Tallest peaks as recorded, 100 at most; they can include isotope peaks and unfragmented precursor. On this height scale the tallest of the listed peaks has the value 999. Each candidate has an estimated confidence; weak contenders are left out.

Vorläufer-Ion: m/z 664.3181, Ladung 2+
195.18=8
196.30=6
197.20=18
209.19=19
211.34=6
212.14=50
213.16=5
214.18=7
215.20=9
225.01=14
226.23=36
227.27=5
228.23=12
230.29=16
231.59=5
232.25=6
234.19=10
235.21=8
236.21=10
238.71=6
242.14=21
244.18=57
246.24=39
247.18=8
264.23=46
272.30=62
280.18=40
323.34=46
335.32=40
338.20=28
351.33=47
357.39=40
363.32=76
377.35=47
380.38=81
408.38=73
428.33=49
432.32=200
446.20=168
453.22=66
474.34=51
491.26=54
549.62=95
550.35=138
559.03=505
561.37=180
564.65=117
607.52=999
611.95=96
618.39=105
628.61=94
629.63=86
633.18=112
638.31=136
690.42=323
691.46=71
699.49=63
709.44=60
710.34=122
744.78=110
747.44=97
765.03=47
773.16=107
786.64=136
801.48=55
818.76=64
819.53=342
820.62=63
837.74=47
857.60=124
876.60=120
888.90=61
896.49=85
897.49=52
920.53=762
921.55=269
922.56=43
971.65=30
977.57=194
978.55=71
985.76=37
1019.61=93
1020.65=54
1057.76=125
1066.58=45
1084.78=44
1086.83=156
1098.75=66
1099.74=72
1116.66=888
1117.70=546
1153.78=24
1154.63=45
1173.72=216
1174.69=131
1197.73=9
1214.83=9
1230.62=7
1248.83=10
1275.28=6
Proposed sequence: [+57.0215]-GPPVTEEEWAR
Confidence: likely, 65%
Matched peaks:
ion	m/z
y2	246.24
y3	432.32
y4	561.37
y5	690.42
y6	819.53
y7	920.53
y8	1019.61
y9	1116.66
y9^2	559.03
y10^2	607.52
b2	212.14
b4	408.38
b6	638.31
b8	896.49
y6-H2O	801.48
b5-H2O	491.26
a4	380.38
y5 13C	691.46
y6 13C	820.62
b8 13C	897.49
y7 13C	921.55
y8 13C	1020.65
y9 13C	1117.70

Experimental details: Biological source: Homo sapiens. Sample conditions: strain: MDA-MB-231; material: cells; extract: avidin pulldown of biotinylated proteins. Digestion: trypsin. Mass spectrometer: LTQ Orbitrap Velos. Fragments were measured at unit resolution, so match them within 0.5 m/z.